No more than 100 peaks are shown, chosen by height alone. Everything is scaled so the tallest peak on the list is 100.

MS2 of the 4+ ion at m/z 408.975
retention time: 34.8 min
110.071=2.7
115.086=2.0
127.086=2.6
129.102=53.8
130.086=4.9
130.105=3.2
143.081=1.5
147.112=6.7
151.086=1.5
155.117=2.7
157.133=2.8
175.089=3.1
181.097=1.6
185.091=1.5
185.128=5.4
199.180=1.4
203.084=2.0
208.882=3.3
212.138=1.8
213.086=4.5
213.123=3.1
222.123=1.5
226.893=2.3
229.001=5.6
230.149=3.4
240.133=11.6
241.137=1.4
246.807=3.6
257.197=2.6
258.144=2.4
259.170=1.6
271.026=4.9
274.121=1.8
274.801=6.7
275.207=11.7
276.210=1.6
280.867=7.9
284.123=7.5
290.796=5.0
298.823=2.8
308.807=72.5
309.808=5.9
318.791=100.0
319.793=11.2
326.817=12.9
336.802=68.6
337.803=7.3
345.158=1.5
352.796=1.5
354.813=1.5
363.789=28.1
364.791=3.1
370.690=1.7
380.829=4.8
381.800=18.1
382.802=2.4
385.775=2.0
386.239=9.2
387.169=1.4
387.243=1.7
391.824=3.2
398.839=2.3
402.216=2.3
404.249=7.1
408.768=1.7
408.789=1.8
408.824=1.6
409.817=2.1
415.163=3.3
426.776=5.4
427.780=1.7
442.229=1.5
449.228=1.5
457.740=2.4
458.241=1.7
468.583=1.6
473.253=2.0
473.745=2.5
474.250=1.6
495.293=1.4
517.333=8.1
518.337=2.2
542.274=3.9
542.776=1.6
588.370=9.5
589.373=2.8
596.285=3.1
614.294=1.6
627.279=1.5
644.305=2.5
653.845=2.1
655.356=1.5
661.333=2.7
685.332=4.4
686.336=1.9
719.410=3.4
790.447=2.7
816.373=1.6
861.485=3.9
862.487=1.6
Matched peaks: y1-H2O 129.102 | y1-NH3 130.086 | y1-H2O iso1 130.105 | y1 147.112 | b2-H2O 212.138 | b2-NH3 213.123 | b2 230.149 | y2-H2O 257.197 | y4²⁺ 259.170 | y2 275.207 | y2 iso1 276.210 | y3-H2O 386.239 | y3-H2O iso1 387.243 | y3 404.249 | b4 442.229 | b9-NH3²⁺ 449.228 | b9²⁺ 457.740 | b9²⁺ iso1 458.241 | y13³⁺ 468.583 | y9²⁺ 495.293 | y4 517.333 | y4 iso1 518.337 | y5 588.370 | y5 iso1 589.373 | b6-NH3 627.279 | b6 644.305 | y12²⁺ 653.845 | y6 719.410 | y7 790.447 | y8 861.485 | y8 iso1 862.487
Sequence: KTPDAMKAAMALEKK, probability 99%
Modifications: none | Monoisotopic mass: 1631.8739 Da | Explained intensity: 24% | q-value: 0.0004 | Order not fixed by the main ion series: K1-T2, A5-M6

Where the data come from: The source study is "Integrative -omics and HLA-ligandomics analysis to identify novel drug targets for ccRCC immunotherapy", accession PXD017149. Biological source: Homo sapiens. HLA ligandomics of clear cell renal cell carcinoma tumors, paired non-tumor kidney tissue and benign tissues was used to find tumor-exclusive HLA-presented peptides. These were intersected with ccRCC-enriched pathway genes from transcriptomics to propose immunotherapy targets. Experimental condition: material: tumor tissue; clinical group: clear cell renal cell carcinoma; extract: HLA class II peptides (Tü39 and L243 immunoprecipitation). Note that the peptides were measured with no protease digestion. Mass spectrometer: LTQ Orbitrap. Fragmentation method: HCD.